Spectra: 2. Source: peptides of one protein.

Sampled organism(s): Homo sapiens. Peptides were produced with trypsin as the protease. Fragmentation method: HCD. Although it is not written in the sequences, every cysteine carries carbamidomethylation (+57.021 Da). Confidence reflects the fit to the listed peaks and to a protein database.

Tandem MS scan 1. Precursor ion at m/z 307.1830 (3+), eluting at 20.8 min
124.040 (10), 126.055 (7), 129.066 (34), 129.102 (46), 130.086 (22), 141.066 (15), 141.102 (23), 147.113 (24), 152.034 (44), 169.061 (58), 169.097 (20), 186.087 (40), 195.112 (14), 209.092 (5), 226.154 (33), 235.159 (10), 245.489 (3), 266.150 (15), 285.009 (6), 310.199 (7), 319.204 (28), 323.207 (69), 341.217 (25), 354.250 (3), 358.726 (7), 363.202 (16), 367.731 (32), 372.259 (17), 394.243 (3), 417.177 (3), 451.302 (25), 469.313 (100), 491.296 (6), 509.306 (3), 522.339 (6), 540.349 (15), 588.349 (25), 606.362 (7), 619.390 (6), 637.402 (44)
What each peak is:
y1 147.11
y3 372.26
y4 469.31
y4(2+) 235.16
y5 540.35
y6 637.40
y6(2+) 319.20
y7(2+) 367.73
y7(3+) 245.49
b2 186.09
y1-H2O 129.10
y1-NH3 130.09
y3-H2O 354.25
y4-H2O 451.30
b2-NH3 169.06
int. PA-CO 141.10
int. PA 169.10
int. PP 195.11
int. PK 226.15
int. PPA 266.15
int. PPK 323.21
int. PPAP 363.20
int. APPK 394.24
int. PAPPK 491.30
int. PPAPPK 588.35
Suggested sequence: GQPPAPPKK
P(correct): 0.99

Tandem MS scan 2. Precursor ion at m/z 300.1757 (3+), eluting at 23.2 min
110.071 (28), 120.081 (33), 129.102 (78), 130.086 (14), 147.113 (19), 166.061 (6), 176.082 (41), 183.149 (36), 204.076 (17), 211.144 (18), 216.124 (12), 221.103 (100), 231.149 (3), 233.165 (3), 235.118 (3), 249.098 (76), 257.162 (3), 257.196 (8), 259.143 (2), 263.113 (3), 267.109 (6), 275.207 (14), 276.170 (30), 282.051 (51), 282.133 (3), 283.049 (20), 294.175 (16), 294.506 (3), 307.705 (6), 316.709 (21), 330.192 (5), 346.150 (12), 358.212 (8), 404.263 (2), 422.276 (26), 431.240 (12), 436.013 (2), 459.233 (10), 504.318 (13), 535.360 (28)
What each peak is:
y1 147.11
y2 275.21
y3 422.28
y4 535.36
y5(2+) 316.71
y6(3+) 257.16
b2 267.11
y1-H2O 129.10
y1-NH3 130.09
y2-H2O 257.20
y3-H2O 404.26
b2-H2O 249.10
b3-H2O 346.15
b4-H2O 459.23
precursor-H2O(3+) 294.18
int. PLF 358.21
H immonium 110.07
F immonium 120.08
Suggested sequence: EHPLFKK
P(correct): 0.99

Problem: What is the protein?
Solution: G protein-coupled receptor kinase 6 (GRK6, P43250).

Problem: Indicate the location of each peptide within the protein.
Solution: EHPLFKK (444-450), GQPPAPPKK (541-549).

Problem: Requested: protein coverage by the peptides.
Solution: 16 of 576 residues, which is 3%.